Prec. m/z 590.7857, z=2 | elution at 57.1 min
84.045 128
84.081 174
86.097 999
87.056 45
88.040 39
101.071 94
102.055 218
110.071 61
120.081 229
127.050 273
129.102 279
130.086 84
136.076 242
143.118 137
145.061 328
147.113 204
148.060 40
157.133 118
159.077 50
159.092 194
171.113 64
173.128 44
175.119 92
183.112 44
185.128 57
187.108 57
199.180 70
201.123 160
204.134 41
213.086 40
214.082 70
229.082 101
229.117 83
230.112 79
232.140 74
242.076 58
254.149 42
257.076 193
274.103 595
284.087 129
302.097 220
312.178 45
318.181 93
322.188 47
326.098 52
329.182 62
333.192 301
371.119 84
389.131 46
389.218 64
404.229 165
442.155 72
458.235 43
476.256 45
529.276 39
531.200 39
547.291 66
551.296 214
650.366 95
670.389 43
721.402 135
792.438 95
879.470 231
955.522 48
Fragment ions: 147.113 [y1+ +K] | 333.192 [y2+ +W] | 404.229 [y3+ +A] | 551.296 [y4+ +F] | 650.366 [y5+ +V] | 721.402 [y6+ +A] | 792.438 [y7+ +A] | 879.470 [y8+ +S] | 302.097 [b2+ +(cam)-DE] | 389.131 [b3+ +S] | 531.200 [b5+ +AA] | 129.102 [y1-H2O+] | 130.086 [y1-NH3+] | 284.087 [b2-H2O+] | 371.119 [b3-H2O+] | 442.155 [b4-H2O+] | 145.061 [a1+] | 274.103 [a2+] | 143.118 [internal-AV-CO] | 159.077 [internal-SA] | 171.113 [internal-AV] | 230.112 [internal-SAA] | 318.181 [internal-AVF] | 329.182 [internal-SAAV] | 389.218 [internal-AAVF] | 84.045 [E-H2O immonium] | 84.081 [K-NH3 immonium] | 88.040 [D immonium] | 102.055 [E immonium] | 120.081 [F immonium] | 159.092 [W immonium]
Putative peptide: (cam)-DESAAVFAWK
Confidence: long shot, 35%
Also possible: DE(cam)SAAVFAWK, long shot, 20%; D(cam)ESAAVFAWK, long shot, 20%; something else, long shot, 25%
Measured neutral mass: 1179.557 Da

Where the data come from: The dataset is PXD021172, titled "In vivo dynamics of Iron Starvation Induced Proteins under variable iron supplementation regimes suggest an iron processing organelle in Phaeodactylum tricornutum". Sampled organism(s): Phaeodactylum tricornutum. The study follows the in vivo localisation of fluorescently tagged iron starvation induced proteins in the diatom Phaeodactylum tricornutum under different iron sources and iron status. A global proteomic analysis compared iron-deficient cells with iron-deficient cells exposed to the siderophore-analogue gallium-desferrichrome (Ga(III)-DFCH) to identify cellular responses to siderophores. Experimental condition: material: cells. The proteins were cleaved with trypsin. The mass spectrometer used for acquisition was Q Exactive Plus.